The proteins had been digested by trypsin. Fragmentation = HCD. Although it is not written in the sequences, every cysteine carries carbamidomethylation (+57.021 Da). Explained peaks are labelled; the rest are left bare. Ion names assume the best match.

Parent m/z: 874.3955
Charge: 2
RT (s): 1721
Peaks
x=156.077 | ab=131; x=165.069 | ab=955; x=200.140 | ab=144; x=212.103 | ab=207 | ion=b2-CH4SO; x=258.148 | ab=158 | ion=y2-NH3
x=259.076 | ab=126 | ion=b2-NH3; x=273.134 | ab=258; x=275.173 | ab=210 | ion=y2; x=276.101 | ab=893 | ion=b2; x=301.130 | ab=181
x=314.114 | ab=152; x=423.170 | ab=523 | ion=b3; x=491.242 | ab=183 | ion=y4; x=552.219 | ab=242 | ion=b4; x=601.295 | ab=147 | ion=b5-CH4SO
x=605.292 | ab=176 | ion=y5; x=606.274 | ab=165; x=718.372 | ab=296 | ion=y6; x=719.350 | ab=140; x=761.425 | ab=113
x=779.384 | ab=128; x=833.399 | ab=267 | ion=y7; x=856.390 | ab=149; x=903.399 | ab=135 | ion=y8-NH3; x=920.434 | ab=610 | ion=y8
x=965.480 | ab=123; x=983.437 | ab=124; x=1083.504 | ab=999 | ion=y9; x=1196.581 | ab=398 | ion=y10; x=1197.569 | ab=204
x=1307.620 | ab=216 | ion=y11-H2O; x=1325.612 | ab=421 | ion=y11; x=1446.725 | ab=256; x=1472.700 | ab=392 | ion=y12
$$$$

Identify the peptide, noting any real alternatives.
M[+15.9949]QFELYSDLNSEQK (99%)

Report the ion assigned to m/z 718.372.
At m/z 718.372: y6, corresponding to the last 6 residues (LNSEQK), charge 1+.

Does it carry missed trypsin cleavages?
Missed sites: 0.

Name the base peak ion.
mz=1083.504; ion=y9; description=the last 9 residues (YSDLNSEQK), charge 1+